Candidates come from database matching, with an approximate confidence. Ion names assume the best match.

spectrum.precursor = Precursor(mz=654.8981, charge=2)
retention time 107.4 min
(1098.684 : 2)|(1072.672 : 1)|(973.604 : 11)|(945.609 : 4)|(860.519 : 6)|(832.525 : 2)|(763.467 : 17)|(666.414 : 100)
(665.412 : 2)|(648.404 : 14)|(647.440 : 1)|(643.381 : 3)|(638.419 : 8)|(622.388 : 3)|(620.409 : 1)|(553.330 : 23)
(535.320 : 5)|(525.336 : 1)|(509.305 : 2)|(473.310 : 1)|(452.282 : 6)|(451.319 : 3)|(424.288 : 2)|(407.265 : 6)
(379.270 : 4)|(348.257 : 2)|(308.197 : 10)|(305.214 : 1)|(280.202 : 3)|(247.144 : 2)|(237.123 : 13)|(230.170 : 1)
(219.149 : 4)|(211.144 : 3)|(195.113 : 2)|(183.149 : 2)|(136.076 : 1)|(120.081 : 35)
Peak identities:
imm. F	120.081
int LP-CO	183.149
int PP	195.113
int LP	211.144
int VF-CO	219.149
y2	237.123
int VF	247.144
intact tag	305.214
int LPP	308.197
int PPLV	407.265
a1	424.288
b1	452.282
a2	525.336
b2-H2O	535.320
b2	553.330
a3	638.419
y6	643.381
b3-H2O	648.404
b3	666.414
b4	763.467
a5	832.525
b5	860.519
a6	945.609
b6	973.604
b7	1072.672
Sequences that fit:
* [TMTpro]-FTLPPLVFA 0.99
Modifications: a TMTpro tag on the N-terminus
Error: +0.2 ppm
Intensity explained: 91%
Bond coverage: 7 of 8
Protein: Vacuolar protein sorting-associated protein 35 (Vps35, A0A8I6AI89)
Residues: 527-535
Protein's organism: Rattus norvegicus
Precursor neutral mass: 1307.782 Da
Cleavage: one end was not made by the enzyme

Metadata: In terms of species, the sample is from Rattus norvegicus. Sample conditions: material: hippocampus; time: young adult (8 weeks old at start); tmt mix: ethanol gavage and water gavage rats; fraction: 24. The enzyme used for digestion was trypsin. What were the spectra measured on? Q Exactive HF.